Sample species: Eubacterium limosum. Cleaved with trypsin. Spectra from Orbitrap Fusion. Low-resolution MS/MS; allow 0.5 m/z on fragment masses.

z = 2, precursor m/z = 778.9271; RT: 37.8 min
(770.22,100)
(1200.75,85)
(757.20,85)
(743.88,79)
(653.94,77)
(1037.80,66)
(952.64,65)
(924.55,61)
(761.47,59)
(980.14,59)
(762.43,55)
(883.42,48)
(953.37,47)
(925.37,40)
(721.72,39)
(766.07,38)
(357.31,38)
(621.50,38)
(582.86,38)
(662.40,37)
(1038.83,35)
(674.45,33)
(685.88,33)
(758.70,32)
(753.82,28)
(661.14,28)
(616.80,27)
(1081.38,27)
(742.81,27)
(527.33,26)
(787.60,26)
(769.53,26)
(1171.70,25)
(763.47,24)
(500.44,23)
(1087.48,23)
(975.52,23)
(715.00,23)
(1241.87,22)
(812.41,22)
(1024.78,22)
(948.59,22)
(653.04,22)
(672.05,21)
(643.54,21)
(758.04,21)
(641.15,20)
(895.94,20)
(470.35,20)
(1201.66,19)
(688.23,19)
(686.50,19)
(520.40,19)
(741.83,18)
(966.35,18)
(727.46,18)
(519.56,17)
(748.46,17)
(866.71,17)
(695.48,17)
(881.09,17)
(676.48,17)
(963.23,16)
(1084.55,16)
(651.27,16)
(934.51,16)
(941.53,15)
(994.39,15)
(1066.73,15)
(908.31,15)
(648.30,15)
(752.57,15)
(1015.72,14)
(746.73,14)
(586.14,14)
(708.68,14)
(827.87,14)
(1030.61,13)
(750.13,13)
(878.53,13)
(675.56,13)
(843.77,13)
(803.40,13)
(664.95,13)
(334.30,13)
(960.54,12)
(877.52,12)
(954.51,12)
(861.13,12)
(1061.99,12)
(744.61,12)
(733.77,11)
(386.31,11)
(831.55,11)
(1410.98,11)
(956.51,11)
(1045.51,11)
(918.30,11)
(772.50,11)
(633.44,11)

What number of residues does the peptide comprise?
The peptide has 14 residues.

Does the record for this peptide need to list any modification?
Negative.

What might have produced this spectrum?
DAEGFIHLFGLPLK (99%)

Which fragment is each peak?
770.22: prec-H2O²⁺ | 1200.75: b11 | 1037.80: y9 | 924.55: y8 | 883.42: b8 | 925.37: y8+i | 721.72: y13²⁺ | 357.31: y3 | 621.50: y11²⁺ | 1038.83: y9+i | 674.45: y6 | 685.88: y12²⁺ | 527.33: y5 | 787.60: y7 | 1087.48: b10 | 1241.87: y11 | 470.35: y4 | 1201.66: b11+i | 519.56: y9²⁺ | 1030.61: b9 | 675.56: y6+i | 633.44: b6